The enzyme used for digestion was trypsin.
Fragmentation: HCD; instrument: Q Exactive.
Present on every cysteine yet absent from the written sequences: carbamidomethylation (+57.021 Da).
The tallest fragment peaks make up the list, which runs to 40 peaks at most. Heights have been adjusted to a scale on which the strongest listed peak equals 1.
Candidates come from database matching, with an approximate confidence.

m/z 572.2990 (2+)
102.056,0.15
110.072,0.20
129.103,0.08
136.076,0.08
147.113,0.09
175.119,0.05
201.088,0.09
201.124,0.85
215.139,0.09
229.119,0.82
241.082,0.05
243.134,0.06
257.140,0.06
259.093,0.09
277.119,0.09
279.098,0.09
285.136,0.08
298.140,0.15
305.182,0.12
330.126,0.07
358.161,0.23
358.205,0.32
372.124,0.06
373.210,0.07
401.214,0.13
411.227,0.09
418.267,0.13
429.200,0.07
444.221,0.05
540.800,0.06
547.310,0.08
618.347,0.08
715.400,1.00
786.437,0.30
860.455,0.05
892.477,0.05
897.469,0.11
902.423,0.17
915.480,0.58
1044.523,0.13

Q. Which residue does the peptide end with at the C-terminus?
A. K, lysine.

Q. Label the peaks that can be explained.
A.
y1 +K: 147.113
y3 +SA: 305.182
y4 +L: 418.267
y5 +E: 547.310
y6 +A: 618.347
y7 +P: 715.400
y7^2+: 358.205
y8 +A: 786.437
y9 +E: 915.480
y10 +E: 1044.523
b2 +VE: 229.119
b3 +E: 358.161
b4 +A: 429.200
y1-18: 129.103
y9-18: 897.469
a2: 201.124
internal EA: 201.088
internal EL-28: 215.139
internal EE-18: 241.082
internal EL: 243.134
internal EE: 259.093
internal EAP: 298.140
internal PAEL: 411.227
imm E: 102.056

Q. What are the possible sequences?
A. VEEAPAELSAK [very high]

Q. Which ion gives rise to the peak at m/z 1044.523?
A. m/z: 1044.523 | Ion: y10 | Description: the last 10 residues (EEAPAELSAK), charge 1+

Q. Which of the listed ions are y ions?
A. y1, y3, y4, y5, y6, y7, y8, y9 and y10.

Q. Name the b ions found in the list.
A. b2, b3 and b4.

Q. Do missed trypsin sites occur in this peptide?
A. No.